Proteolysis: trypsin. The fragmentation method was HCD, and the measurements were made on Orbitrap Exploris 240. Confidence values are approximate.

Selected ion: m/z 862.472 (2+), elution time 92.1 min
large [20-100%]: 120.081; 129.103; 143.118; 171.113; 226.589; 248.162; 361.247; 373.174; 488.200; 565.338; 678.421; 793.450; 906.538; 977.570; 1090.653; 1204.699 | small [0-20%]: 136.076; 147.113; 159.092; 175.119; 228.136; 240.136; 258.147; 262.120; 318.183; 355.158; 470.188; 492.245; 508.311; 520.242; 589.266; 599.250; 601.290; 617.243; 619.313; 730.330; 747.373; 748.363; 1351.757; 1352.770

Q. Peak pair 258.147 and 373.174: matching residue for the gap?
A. Here the gap is 115.027, a match for aspartate (D) with its residue mass of 115.027.

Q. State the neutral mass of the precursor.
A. 1722.929 Da, where the mass equals 2 times (m/z − 1.00728).

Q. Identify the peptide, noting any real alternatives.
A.
- GLSDFNLALDLGFLTK (0.99)

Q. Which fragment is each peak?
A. 120.08 [immonium F], 129.10 [y1-H2O], 143.12 [a2], 147.11 [y1], 171.11 [b2], 228.14 [internal NL], 240.14 [b3-H2O], 248.16 [y2], 258.15 [b3], 262.12 [internal FN], 318.18 [internal LGF], 355.16 [b4-H2O], 361.25 [y3], 373.17 [b4], 492.25 [a5], 508.31 [y4], 520.24 [b5], 565.34 [y5], 678.42 [y6], 747.37 [b7], 793.45 [y7], 906.54 [y8], 977.57 [y9], 1090.65 [y10], 1204.70 [y11], 1351.76 [y12], 1352.77 [y12 iso1]

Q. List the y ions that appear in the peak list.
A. y1, y2, y3, y4, y5, y6, y7, y8, y9, y10, y11 and y12.